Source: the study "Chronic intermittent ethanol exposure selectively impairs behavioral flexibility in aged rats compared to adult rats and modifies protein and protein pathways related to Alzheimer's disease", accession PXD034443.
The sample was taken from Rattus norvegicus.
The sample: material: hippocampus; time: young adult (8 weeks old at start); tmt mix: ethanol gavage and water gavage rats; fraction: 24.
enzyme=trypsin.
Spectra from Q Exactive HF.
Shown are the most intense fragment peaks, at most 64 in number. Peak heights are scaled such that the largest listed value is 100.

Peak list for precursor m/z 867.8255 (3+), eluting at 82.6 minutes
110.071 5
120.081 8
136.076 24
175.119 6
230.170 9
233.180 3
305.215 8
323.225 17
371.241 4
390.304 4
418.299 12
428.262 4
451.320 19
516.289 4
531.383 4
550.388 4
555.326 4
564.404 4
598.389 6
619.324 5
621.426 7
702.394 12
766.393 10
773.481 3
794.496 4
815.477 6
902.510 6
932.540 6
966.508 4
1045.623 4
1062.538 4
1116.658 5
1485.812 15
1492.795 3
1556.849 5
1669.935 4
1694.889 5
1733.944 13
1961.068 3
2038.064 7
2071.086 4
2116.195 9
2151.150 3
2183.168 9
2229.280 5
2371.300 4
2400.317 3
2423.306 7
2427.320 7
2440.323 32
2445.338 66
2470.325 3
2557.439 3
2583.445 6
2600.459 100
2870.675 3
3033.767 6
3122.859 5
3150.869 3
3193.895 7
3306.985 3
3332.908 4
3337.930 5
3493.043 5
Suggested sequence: (+304.21)-IITNGELAPQETTITEIK(+304.21) + a sodium ion in place of a proton (+21.982 Da) (site open) - probable
From protein: Adenylate kinase 5 (Ak5, A0A8I6GL77)
Location: 242-259
Protein's organism: Rattus norvegicus
Precursor neutral mass: 2600.455 Da
Peak annotations: {"305.215": "cleaved tag", "390.304": "a1", "418.299": "b1", "451.320": "y1", "531.383": "b2", "564.404": "y2", "794.496": "y4", "932.540": "b6", "1045.623": "b7", "1116.658": "b8", "1485.812": "y10", "1492.795": "b11", "1556.849": "y11", "1669.935": "y12", "1694.889": "b13", "2038.064": "b16", "2071.086": "y16", "2151.150": "b17"}